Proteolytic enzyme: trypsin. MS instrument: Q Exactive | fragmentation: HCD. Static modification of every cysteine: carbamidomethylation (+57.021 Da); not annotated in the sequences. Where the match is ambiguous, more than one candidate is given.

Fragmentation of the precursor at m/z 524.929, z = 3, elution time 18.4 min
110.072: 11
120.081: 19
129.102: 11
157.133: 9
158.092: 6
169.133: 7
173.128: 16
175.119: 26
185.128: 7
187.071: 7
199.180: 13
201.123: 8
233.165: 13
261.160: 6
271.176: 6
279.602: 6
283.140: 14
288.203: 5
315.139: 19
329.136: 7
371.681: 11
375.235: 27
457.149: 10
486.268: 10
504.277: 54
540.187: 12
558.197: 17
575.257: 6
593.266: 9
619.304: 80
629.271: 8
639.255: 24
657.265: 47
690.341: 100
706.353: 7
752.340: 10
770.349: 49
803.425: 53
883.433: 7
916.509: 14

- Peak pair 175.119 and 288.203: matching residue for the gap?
  Here the gap is 113.084, a match for leucine or isoleucine (L/I) with its residue mass of 113.084.

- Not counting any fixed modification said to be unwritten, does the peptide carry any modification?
  Reportable modification: yes; oxidation on M1 and deamidation on N2.

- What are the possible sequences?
  M[Oxidation]N[Deamidated]GHTVILADESLR [95%]

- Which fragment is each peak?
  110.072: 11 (imm(H))
120.081: 19 (unassigned)
129.102: 11 (unassigned)
157.133: 9 (internal LA-CO)
158.092: 6 (y1-NH3)
169.133: 7 (unassigned)
173.128: 16 (internal TV-CO)
175.119: 26 (y1)
185.128: 7 (internal LA)
187.071: 7 (internal AD)
199.180: 13 (unassigned)
201.123: 8 (internal TV)
233.165: 13 (unassigned)
261.160: 6 (unassigned)
271.176: 6 (y2-NH3)
279.602: 6 (b5^2)
283.140: 14 (unassigned)
288.203: 5 (y2)
315.139: 19 (unassigned)
329.136: 7 (b6^2)
371.681: 11 (unassigned)
375.235: 27 (y3)
457.149: 10 (b4)
486.268: 10 (y4-H2O)
504.277: 54 (y4)
540.187: 12 (b5-H2O)
558.197: 17 (b5)
575.257: 6 (unassigned)
593.266: 9 (b6-CH4SO)
619.304: 80 (y5)
629.271: 8 (a6)
639.255: 24 (b6-H2O)
657.265: 47 (b6)
690.341: 100 (y6)
706.353: 7 (b7-CH4SO)
752.340: 10 (b7-H2O)
770.349: 49 (b7)
803.425: 53 (y7)
883.433: 7 (b8)
916.509: 14 (y8)

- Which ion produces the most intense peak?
  m/z 690.341 is assigned as y6, that is, the last 6 residues (ADESLR), charge 1+.